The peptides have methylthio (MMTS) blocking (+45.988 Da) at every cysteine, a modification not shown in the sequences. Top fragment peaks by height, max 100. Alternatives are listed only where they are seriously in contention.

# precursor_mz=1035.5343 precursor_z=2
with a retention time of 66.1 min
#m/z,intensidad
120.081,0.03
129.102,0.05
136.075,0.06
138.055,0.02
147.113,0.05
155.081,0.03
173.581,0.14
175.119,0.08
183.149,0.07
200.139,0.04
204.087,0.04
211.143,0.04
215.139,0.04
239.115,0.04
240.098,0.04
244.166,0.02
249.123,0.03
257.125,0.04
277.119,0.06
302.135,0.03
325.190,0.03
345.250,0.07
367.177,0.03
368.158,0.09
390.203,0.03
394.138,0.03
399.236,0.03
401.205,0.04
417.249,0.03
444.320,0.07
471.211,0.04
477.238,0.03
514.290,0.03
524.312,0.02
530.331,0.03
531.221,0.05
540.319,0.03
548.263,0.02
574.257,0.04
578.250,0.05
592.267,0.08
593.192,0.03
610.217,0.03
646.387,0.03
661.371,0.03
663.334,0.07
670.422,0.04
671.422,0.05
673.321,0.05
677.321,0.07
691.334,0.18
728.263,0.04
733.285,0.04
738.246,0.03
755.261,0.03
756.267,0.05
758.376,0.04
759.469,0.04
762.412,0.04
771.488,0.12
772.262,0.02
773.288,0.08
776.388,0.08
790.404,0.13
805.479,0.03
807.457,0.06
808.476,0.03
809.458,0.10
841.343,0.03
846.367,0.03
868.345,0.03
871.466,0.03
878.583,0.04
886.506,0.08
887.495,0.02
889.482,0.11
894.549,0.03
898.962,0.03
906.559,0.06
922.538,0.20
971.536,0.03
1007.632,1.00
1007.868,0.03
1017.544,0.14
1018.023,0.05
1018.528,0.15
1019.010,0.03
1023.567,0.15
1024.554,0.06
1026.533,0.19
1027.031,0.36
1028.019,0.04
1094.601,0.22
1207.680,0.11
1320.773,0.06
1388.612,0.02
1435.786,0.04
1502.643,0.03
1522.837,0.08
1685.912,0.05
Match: QQQYSDLLAHDQLLLER
How sure: 99%
Mods: none; Monoisotopic mass: 2069.0542 Da; Explained intensity: 30%; Bonds covered: 13 of 16; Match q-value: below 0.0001; Protein match: Phosphatidylinositol 3,4,5-trisphosphate 5-phosphatase 1 (Inpp5d, Q9ES52); Position in protein: 611-627; Species: Mus musculus
Annotated peaks: precursor-NH3^2 = 1027.031, y9 = 1094.601, precursor-H2O^2 = 1026.533, y8 = 1023.567, y6 = 771.488, y10 = 1207.680, b3-NH3 = 368.158, y7 = 886.506, y1 = 175.119, y13 = 1522.837, imm(Y) = 136.075, y11 = 1320.773, y14 = 1685.912, b4-NH3 = 531.221, y12 = 1435.786, b2-NH3 = 240.098, b2-H2O = 239.115, b2 = 257.125, b6-NH3 = 733.285, b3-H2O = 367.177, y15-NH3^2 = 898.962, y3-H2O = 399.236, b7-NH3 = 846.367, y4 = 530.331, y3 = 417.249

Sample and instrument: The sample originates from Mus musculus. Enzymatic digestion was performed using trypsin. MS2 spectra: HCD, acquired on Orbitrap Fusion ETD.